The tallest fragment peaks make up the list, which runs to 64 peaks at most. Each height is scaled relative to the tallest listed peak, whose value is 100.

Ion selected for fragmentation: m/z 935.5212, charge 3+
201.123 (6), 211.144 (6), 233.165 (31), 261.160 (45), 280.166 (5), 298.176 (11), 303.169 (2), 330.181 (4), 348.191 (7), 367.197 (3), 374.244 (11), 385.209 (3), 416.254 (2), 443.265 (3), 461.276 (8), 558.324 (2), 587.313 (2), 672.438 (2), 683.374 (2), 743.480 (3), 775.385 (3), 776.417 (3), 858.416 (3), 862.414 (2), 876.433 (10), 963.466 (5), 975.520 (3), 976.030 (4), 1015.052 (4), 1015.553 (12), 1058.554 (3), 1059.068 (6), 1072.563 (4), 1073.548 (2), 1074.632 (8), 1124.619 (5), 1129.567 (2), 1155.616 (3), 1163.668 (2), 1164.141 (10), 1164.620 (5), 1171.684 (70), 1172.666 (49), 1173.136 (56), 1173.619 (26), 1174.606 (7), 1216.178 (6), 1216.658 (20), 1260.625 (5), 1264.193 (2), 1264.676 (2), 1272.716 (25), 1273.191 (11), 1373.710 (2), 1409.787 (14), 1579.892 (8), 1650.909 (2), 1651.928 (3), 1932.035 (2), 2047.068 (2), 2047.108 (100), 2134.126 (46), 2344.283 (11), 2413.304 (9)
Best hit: IFLSPLSPGQNAGLHTPPSFASALLIR - 0.99
Modified residues: none
Molecular formula: C130H206N34O35
Precursor error: +1.2 ppm
Intensity explained: 67%
Protein match: Amidohydrolase 3 domain-containing protein (SMACR_01410, A0A8S8ZXU6)
Protein positions: 12-38
Organism: Sordaria macrospora
Neutral mass: 2803.542 Da
Residues the ladder does not order: I1-F2, G9-N11, G13-L14, P18-F20, S22-R27
Ions assigned:
201.12: int LS
211.14: int PL
233.17: a2
261.16: b2
280.17: int LSP-H2O
298.18: int LSP
330.18: int FLS-H2O
348.19: int FLS
374.24: b3
385.21: int SPLS
443.27: b4-H2O
461.28: b4
558.32: b5
672.44: y6
743.48: y7
975.52: y19 2+
1015.05: y20-H2O 2+
1015.55: y20-NH3 2+
1058.55: b21-NH3 2+
1059.07: y21-NH3 2+
1074.63: y10
1164.14: y23-NH3 2+
1171.68: y11
1216.18: y24 2+
1264.19: y25-NH3 2+
1264.68: b13-H2O
1272.72: y12
1409.79: y13
1579.89: y15
1650.91: y16
1932.04: y19-H2O
2047.11: y20
2134.13: y21
2344.28: y23
2413.30: y24-H2O

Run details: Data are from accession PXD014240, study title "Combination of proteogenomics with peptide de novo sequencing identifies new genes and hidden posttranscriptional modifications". Sample from Sordaria macrospora. Enzyme used for proteolysis: trypsin.